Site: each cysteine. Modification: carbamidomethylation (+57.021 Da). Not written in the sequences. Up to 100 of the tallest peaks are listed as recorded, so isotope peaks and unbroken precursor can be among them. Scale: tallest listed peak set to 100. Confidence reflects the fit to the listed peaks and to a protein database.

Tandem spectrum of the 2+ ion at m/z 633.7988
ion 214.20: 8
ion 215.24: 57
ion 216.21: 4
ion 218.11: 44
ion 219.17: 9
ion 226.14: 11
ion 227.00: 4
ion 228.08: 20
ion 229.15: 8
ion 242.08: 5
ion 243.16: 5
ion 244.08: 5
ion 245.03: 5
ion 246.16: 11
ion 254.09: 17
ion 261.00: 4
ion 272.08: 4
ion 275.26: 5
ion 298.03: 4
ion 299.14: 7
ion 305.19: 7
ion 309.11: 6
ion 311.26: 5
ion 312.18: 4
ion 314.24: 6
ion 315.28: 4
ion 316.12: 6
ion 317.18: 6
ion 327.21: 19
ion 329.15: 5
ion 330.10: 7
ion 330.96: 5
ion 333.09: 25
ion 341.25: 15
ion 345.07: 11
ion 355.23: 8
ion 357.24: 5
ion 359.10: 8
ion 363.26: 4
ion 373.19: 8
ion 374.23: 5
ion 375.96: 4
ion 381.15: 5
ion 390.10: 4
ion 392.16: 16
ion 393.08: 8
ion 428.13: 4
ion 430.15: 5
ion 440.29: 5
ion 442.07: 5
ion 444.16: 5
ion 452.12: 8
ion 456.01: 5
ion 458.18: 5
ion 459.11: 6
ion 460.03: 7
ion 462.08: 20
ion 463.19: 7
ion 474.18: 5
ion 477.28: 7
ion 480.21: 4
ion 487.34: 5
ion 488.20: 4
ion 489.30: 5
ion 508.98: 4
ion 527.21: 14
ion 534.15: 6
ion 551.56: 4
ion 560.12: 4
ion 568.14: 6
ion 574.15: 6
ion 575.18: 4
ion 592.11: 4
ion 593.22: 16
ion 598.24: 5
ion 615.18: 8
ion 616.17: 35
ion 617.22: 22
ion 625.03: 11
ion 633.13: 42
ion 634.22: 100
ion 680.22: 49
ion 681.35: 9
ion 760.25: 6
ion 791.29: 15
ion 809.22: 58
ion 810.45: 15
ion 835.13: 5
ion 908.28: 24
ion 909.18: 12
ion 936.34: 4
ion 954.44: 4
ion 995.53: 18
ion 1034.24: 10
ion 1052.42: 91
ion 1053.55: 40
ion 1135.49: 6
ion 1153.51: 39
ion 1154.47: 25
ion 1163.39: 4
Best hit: ITGSVESMEDAK, firm
Mods: none | Elemental formula: C51H87N13O22S | Calculated monoisotopic mass: 1265.5809 Da | Intensity explained: 50% | From protein: Iron-uptake system-binding protein (feuA, P40409) | Residues: 59-70 | Species: Bacillus subtilis | Precursor neutral mass: 1265.583 Da | Residues the ladder does not order: A11-K12
Assignments:
218.11  y_2 +AK
333.09  y_3 +D
462.08  y_4 +E
593.22  y_5 +M
680.22  y_6 +S
809.22  y_7 +E
908.28  y_8 +V
995.53  y_9 +S
1052.42  y_10 +G
527.21  y_10²⁺
1153.51  y_11 +T
215.24  b_2 +IT
272.08  b_3 +G
359.10  b_4 +S
458.18  b_5 +V
316.12  y_3-NH3
444.16  y_4-H2O
791.29  y_7-H2O
1135.49  y_11-H2O
254.09  b_3-H2O
440.29  b_5-H2O
244.08  a_3
430.15  a_5
625.03  precursor-H2O²⁺
463.19  y_4 13C
681.35  y_6 13C
909.18  y_8 13C
1053.55  y_10 13C
1154.47  y_11 13C

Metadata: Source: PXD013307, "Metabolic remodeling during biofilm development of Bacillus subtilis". Material from Bacillus subtilis subsp. subtilis NCIB 3610 = ATCC 6051 = DSM 10 was analysed. The sample: strain: NCIB 3610; material: pellicle biofilm cells; time: 28 h. Proteolysis was carried out with trypsin. Precursor fragmentation: HCD. Low-resolution MS/MS; allow 0.5 m/z on fragment masses.